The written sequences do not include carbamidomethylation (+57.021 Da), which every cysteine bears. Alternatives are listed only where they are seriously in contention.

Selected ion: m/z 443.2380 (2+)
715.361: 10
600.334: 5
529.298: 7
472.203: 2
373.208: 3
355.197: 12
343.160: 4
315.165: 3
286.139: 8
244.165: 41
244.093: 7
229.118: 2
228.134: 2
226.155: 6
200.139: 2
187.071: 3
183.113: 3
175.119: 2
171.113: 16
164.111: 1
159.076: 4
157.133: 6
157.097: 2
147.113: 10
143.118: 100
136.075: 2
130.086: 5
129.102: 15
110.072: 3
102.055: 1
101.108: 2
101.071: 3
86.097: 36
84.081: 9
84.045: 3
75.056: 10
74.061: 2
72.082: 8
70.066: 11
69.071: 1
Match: GIDAGVEPK
Confidence: very high
Could also be: none
Modified residues: none | Molecular formula: C38H64N10O14 | Monoisotopic mass: 884.4603 Da | Cleavages seen: 6 of 8 | From protein: Carboxypeptidase (LOC100792057, A0A0R0FVK4) | Residues: 200-208 | Observed mass: 884.461 Da
Peak annotations: 143.118 a2, 244.165 y2, 86.097 Imm-L/I, 171.113 b2, 129.102 y1-H2O, 355.197 y3-H2O, 70.066 Imm-P, 715.361 y7, 147.113 y1, 84.081 Imm-K-NH3, 286.139 b3, 72.082 Imm-V, 244.093 int DAG, 529.298 y5, 226.155 y2-H2O, 600.334 y6, 130.086 y1-NH3, 343.160 int DAGV, 159.076 int DA-CO, 84.045 Imm-E-H2O, 373.208 y3, 187.071 int DA, 157.097 int GV, 229.118 int ID, 101.108 Imm-K, 228.134 int AGV, 102.055 Imm-E

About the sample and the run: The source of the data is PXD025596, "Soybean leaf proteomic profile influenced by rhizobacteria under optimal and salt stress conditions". Source species: Glycine max. Soybean seeds were inoculated with the rhizobacteria Rhizobium sp. SL42, Hydrogenophaga sp. SL48, or both, with or without Bradyrhizobium japonicum, and grown under optimal or 150 mM NaCl conditions. Leaf proteomes were compared between inoculated and control plants to study growth promotion and salt stress responses. Recorded for this sample: material: leaf; setting: growth chamber, vermiculite; time: 28 days after planting. Protease for the digest: trypsin. The measurements were made on Q Exactive HF.